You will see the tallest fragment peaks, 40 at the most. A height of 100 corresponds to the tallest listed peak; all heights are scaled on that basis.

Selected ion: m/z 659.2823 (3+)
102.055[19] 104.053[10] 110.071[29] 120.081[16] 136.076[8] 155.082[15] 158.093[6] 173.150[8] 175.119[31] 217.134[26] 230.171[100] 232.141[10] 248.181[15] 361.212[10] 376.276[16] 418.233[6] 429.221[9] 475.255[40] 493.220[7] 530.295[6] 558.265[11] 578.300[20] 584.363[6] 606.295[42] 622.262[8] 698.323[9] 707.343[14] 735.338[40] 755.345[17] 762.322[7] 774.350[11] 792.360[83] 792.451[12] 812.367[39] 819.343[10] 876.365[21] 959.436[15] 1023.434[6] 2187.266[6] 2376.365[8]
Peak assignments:
* 175.119 = y1+ +R
* 232.141 = y2+ +G
* 493.220 = y4+ +NM[Oxidation]
* 622.262 = y5+ +E
* 361.212 = b1+ +[TMT6plex]-M
* 418.233 = b2+ +G
* 475.255 = b3+ +G
* 606.295 = b4+ +M
* 735.338 = b5+ +E
* 792.360 = b6+ +G
* 158.093 = y1-NH3+
* 429.221 = y4-CH4SO+
* 558.265 = y5-CH4SO+
* 762.322 = y7-CH4SO+
* 819.343 = y8-CH4SO+
* 876.365 = y9-CH4SO+
* 1023.434 = y10-CH4SO+
* 774.350 = b6-H2O+
* 578.300 = a4+
* 707.343 = a5+
* 155.082 = int(GP)
* 102.055 = imm E
* 104.053 = imm M
* 120.081 = imm F
* 230.171 = tag ion
First choice: [TMT6plex]-MGGMEGPFGGGM[Oxidation]ENM[Oxidation]GR (secure, 99%)
PTMs: a TMT 6/10/11-plex tag on the N-terminus, oxidation on M12 and oxidation on M15; Calculated monoisotopic mass: 1974.8259 Da; Mass error: -0.4 ppm; Intensity explained: 72%; Bond coverage: 10 of 16; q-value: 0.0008; Species: Homo sapiens

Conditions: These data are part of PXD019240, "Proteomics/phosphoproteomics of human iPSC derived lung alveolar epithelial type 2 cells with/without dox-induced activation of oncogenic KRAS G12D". Species of origin: Homo sapiens. Sample details: strain: iPSC line with NKX2-1 GFP and SFTPC tdTomato reporters; material: iPSC-derived alveolar epithelial type 2 cells; genotype: doxycycline-inducible KRAS G12D in AAVS1; extract: whole proteome; tmt mix: doxycycline vs vehicle. Protein digestion was performed with trypsin. Mass spectrometer: Q Exactive HF-X. Fragments with a clear isotope pattern were recalculated as singly charged ions.